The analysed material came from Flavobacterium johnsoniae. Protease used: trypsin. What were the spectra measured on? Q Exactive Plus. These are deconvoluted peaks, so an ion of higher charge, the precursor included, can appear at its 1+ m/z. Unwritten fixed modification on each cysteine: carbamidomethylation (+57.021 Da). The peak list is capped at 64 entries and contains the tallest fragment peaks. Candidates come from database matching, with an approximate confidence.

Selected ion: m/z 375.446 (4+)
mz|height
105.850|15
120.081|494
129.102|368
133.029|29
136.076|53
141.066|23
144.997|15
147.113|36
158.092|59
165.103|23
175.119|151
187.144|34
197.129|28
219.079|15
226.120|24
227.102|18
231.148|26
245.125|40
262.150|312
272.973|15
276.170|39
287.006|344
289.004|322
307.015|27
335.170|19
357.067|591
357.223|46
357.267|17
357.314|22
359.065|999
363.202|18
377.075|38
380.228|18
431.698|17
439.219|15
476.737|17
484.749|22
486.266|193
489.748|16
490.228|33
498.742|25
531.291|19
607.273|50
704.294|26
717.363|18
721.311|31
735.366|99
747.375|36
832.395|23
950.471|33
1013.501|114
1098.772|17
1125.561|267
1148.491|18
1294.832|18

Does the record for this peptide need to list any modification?
No, nothing to report.

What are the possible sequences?
KFSEDKNFQLSR
Confidence: 0.99
Other contenders: none in contention

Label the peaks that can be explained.
m/z 120.08: imm. F
m/z 158.09: y(1)-NH3
m/z 175.12: y(1)
m/z 245.13: y(2)-NH3
m/z 262.15: y(2)
m/z 276.17: b(2)
m/z 357.22: y(3)-H2O
m/z 363.20: b(3)
m/z 486.27: y(4)-NH3
m/z 490.23: b(8)-NH3^2
m/z 498.74: b(8)^2
m/z 607.27: b(5)
m/z 735.37: b(6)
m/z 747.38: y(6)-NH3

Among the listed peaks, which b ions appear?
b2, b3, b5, b6 and b8.

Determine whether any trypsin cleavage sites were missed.
Missed after K1 and K6; count 2.

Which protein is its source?
DUF4348 domain-containing protein (Fjoh_2932, A5FFR7), residues 36 to 47.

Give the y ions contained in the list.
y1 and y2.